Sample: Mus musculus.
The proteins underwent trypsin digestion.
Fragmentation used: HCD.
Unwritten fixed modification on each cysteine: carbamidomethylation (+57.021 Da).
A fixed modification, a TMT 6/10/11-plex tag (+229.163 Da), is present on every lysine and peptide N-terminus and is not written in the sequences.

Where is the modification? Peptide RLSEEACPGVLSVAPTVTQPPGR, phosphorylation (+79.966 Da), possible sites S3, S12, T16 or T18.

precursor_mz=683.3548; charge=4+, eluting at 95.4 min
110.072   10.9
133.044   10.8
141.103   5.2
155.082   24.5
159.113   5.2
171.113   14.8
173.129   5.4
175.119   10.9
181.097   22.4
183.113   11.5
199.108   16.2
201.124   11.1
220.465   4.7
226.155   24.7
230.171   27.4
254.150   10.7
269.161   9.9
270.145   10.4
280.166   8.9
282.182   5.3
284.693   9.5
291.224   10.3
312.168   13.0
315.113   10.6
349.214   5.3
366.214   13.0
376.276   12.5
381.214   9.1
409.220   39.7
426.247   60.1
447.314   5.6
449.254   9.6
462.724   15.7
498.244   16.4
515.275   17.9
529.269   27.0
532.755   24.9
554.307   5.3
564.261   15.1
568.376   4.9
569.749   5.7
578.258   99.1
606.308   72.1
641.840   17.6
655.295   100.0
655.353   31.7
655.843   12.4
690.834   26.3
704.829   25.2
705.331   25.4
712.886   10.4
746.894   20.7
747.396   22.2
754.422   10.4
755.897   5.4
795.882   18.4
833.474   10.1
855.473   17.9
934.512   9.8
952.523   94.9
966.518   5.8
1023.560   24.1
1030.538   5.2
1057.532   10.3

The residue carrying it is S3: RLS[Phospho]EEACPGVLSVAPTVTQPPGR. Compatible with b7^2+ at 578.258, b9^2+ at 655.295 and b10^2+ at 704.829: S3. Not compatible: S12. A modification at S3 accounts for b7^2+ at 578.258, b9^2+ at 655.295 and y9 at 952.523, whereas one at T16 does not. Agreement with b7^2+ at 578.258, b9^2+ at 655.295 and y9 at 952.523 is found for S3 but not for T18.

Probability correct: 99%
Matched peaks:
655.295,b9^2+
578.258,b7^2+
952.523,y9
606.308,b9-H3PO4^2+
426.247,y4
409.220,y4-NH3
655.353,y6
230.171,cleaved tag
529.269,b7-H3PO4^2+
705.331,b10^2+ isotope
704.829,b10^2+
155.082,int. PG
1023.560,y10
181.097,int. PT-H2O
795.882,b12-H2O^2+
855.473,y8
498.244,b6^2+
199.108,int. PT
462.724,b5^2+
171.113,int. VA
312.168,y3-NH3
655.843,b10-H3PO4^2+
183.113,int. LS-H2O
201.124,int. LS
175.119,y1
133.044,C(cam) immonium
254.150,int. PGV
315.113,int. CPG
754.422,y7
270.145,int. APT
1057.532,b7-H3PO4
934.512,y9-H2O
449.254,b6-H3PO4^2+
284.693,b3-H3PO4^2+
569.749,b7-NH3^2+
755.897,b12-H3PO4^2+
173.129,int. LS-CO
349.214,b4-H3PO4^2+
554.307,y5
568.376,b3-H3PO4